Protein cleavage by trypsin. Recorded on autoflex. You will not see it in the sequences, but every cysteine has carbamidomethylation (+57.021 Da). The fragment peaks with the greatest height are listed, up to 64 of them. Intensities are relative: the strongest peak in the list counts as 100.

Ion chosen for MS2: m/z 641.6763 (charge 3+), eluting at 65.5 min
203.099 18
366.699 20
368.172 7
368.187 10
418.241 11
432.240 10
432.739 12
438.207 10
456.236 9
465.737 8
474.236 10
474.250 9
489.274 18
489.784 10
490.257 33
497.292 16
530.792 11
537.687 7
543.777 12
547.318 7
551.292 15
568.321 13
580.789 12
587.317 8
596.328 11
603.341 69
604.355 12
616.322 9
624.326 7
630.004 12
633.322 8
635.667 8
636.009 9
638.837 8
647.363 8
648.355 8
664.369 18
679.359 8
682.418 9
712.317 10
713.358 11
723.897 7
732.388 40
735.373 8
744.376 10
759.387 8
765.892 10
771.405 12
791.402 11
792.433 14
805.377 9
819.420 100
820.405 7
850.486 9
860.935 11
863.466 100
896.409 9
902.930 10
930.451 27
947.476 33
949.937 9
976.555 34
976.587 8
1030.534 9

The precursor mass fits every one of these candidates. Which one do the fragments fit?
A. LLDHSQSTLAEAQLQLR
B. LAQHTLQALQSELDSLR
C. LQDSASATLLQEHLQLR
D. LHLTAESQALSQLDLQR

Selected: B, LAQHTLQALQSELDSLR.

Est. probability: 99%
Explained peaks: 863.47 = b8, 819.42 = y7, 603.34 = y5, 732.39 = y6, 976.56 = b9, 947.48 = y8, 490.26 = y4, 930.45 = y8-NH3, 366.70 = y6^2, 664.37 = b6, 551.29 = b5, 792.43 = b7, 596.33 = b11^2, 530.79 = y9^2, 438.21 = internal AQHT, 765.89 = b14-H2O^2, 432.24 = b8^2, 636.01 = precursor-NH3^3, 474.25 = y8^2, 465.74 = y8-NH3^2, 587.32 = b11-H2O^2, 635.67 = precursor-H2O^3